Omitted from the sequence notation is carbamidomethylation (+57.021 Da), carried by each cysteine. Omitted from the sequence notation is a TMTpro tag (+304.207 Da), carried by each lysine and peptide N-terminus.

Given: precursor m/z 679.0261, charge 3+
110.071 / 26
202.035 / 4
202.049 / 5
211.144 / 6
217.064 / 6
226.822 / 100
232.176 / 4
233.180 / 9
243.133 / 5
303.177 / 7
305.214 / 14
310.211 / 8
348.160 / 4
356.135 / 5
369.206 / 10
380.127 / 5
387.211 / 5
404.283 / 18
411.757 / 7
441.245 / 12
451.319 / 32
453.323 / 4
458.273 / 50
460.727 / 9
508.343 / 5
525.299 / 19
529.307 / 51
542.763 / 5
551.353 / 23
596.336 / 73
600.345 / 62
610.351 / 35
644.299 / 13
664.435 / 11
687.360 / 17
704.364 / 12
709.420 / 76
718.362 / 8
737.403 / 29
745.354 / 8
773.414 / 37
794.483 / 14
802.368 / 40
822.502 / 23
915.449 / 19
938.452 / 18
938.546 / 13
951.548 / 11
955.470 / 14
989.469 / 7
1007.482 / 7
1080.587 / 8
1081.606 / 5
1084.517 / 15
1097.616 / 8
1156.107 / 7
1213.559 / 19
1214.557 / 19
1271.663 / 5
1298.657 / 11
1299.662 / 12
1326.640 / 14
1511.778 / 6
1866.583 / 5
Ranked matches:
1) GYALLEEW(+31.99)HAAPSVR (0.90)
Theoretical neutral mass: 2034.0495 Da
Matched intensity: 54%
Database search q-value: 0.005
Source protein: Molybdopterin oxidoreductase, iron-sulfur binding subunit (hmoA, Q6MML9)
Organism: Bdellovibrio bacteriovorus
Measured neutral mass: 2034.056 Da
Residues whose order the peaks leave open: G1-Y2, P12-R15
Labelled peaks: 110.07 [H immonium], 243.13 [int. LE], 305.21 [tag ion], 356.14 [int. W(+31.99)H], 369.21 [y7++], 441.25 [y4-NH3], 458.27 [y4], 525.30 [b2], 529.31 [y5], 542.76 [y9++], 596.34 [b3], 600.35 [y6], 709.42 [b4], 718.36 [b9++], 737.40 [y7], 822.50 [b5], 938.45 [y8-NH3], 951.55 [b6], 955.47 [y8], 1080.59 [b7], 1084.52 [y9], 1213.56 [y10], 1214.56 [y10 isotope], 1298.66 [b8], 1299.66 [b8 isotope], 1326.64 [y11]

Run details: Cleavage enzyme: trypsin. Instrument = Orbitrap Fusion Lumos.